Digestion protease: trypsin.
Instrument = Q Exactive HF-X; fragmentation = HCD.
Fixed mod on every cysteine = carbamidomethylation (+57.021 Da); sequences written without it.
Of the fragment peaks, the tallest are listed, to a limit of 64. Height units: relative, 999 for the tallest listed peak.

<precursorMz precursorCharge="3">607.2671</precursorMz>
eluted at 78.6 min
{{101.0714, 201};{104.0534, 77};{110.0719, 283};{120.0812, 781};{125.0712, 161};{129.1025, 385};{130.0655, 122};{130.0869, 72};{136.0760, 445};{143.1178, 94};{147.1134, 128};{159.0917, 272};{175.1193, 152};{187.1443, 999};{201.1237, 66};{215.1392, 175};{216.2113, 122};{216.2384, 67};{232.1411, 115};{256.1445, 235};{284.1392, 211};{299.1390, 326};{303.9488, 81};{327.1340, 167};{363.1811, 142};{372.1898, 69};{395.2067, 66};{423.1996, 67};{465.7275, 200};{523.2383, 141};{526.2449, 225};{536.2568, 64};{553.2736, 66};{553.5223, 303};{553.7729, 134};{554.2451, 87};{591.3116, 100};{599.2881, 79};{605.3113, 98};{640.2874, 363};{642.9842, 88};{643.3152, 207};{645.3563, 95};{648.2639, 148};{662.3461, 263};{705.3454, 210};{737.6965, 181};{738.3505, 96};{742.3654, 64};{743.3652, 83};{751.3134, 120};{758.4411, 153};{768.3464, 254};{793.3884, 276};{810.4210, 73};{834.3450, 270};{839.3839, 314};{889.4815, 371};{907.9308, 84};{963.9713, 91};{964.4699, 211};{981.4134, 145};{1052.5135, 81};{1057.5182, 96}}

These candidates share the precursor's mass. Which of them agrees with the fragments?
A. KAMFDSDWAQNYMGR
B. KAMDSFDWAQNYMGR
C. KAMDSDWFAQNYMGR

C, i.e. KAMDSDWFAQNYMGR. Per candidate, the matched b and y ions number 8 for A, 8 for B and 10 for C.

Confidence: high
Ion assignments: 175.1193 y1 | 232.1411 y2 | 363.1811 y3 | 526.2449 y4 | 640.2874 y5 | 768.3464 y6 | 839.3839 y7 | 648.2639 b6 | 834.3450 b7 | 981.4134 b8 | 751.3134 y6-NH3 | 101.0714 Imm-Q | 104.0534 Imm-M | 120.0812 Imm-F | 136.0760 Imm-Y | 159.0917 Imm-W